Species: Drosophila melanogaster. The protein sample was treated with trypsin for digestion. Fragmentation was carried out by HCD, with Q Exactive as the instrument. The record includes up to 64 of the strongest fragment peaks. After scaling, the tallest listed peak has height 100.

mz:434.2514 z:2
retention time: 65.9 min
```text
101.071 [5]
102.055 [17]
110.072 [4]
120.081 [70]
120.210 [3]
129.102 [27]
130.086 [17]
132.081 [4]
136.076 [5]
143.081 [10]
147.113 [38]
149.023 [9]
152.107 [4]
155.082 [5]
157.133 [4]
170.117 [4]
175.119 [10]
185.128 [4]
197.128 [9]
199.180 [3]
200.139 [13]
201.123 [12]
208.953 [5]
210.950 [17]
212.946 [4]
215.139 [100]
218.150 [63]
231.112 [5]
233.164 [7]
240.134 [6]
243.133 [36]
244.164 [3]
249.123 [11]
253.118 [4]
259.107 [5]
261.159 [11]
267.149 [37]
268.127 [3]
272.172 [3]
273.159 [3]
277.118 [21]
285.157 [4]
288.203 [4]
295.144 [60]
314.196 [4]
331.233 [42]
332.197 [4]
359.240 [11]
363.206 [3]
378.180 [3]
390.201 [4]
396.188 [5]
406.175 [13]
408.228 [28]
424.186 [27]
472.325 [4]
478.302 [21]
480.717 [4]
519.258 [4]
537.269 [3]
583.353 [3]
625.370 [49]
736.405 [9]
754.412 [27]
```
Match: LEFFLAK - high
Formula: C44H66N8O10
Monoisotopic mass: 866.4902 Da
Precursor error: -2.2 ppm
Matched intensity: 82%
Bonds covered: 6 of 6
Organism: Drosophila melanogaster
Identified fragments: 215.139 a(2); 120.081 immonium F; 218.150 y(2); 295.144 internal FF; 625.370 y(5); 331.233 y(3); 147.113 y(1); 267.149 internal FF-CO; 243.133 b(2); 408.228 internal FFL; 129.102 y(1)-H2O; 424.186 internal EFF; 754.412 y(6); 478.302 y(4); 277.118 internal EF; 130.086 y(1)-NH3; 102.055 immonium E; 406.175 internal EFF-H2O; 200.139 y(2)-H2O; 201.123 y(2)-NH3; 261.159 internal FL; 249.123 internal EF-CO; 736.405 y(6)-H2O; 233.164 internal FL-CO; 259.107 internal EF-H2O; 519.258 b(4)-H2O; 332.197 internal FLA; 157.133 internal LA-CO; 390.201 b(3); 185.128 internal LA; 537.269 b(4)